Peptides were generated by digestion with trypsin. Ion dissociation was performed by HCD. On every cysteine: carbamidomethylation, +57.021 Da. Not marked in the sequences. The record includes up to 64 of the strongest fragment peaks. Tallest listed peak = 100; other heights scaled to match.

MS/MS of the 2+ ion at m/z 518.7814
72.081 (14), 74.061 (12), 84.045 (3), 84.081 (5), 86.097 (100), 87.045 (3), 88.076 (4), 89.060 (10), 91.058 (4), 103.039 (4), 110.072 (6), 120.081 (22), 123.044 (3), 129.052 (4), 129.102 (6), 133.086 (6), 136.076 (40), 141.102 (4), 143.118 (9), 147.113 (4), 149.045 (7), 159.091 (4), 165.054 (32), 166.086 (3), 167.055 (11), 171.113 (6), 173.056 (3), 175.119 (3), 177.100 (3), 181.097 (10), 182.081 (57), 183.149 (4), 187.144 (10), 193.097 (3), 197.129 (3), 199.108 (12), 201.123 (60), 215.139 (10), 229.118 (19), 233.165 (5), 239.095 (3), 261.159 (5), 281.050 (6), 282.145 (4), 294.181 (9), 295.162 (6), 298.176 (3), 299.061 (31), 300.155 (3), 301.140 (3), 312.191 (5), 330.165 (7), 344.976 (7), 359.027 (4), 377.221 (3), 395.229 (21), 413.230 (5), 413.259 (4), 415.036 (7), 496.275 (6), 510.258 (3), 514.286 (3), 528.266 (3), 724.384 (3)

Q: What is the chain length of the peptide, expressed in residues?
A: Its length is 9 residues.

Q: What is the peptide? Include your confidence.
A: DITPTLTLY
Assignment confidence: 0.98

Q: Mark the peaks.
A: Imm-T at 74.06 | Imm-L/I at 86.10 | Imm-Y at 136.08 | TP-CO internal at 171.11 | TP-H2O internal at 181.10 | y1 at 182.08 | IT-CO internal at 187.14 | IT-H2O internal at 197.13 | TP internal at 199.11 | a2 at 201.12 | IT internal at 215.14 | b2 at 229.12 | TPT-H2O internal at 282.15 | ITP-H2O internal at 294.18 | y2 at 295.16 | TPT internal at 300.16 | ITP internal at 312.19 | b3 at 330.17 | b5 at 528.27 | b7-H2O at 724.38

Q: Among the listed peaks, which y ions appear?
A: y1 and y2.

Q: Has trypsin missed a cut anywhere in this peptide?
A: Missed cleavages: none.

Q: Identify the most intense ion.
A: That peak, m/z 86.097, is Imm-L/I: the immonium ion of leucine or isoleucine.